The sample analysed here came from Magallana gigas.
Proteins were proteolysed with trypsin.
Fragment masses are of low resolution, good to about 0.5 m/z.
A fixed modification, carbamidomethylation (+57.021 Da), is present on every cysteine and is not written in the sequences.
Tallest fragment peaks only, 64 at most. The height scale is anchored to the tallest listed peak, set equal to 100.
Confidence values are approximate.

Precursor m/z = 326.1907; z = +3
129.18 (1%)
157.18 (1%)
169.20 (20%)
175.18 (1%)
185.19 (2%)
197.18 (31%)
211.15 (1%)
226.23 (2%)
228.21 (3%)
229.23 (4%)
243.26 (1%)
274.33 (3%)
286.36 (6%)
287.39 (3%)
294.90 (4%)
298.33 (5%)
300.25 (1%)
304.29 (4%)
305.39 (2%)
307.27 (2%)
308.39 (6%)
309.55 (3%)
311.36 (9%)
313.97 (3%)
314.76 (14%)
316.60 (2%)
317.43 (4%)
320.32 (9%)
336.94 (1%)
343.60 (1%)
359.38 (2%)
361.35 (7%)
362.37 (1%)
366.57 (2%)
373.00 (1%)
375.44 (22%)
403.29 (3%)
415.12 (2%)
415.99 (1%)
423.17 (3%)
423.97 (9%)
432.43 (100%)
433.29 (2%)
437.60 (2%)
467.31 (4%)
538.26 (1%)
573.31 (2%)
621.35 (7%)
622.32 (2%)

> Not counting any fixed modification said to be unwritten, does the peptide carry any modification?
No, there is none to report.

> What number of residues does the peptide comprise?
8 amino acid residues.

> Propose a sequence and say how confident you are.
LNKPYSVR
ID confidence: secure
Next best: none in contention

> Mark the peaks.
228.21 is b2, 274.33 is y2, 311.36 is y5 2+, 320.32 is parent-H2O 3+, 361.35 is y3, 362.37 is y3 13C, 375.44 is y6 2+, 432.43 is y7 2+, 621.35 is y5, 622.32 is y5 13C

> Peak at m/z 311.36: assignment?
m/z 311.36 is identified as y5 2+, representing the last 5 residues (PYSVR), charge 2+.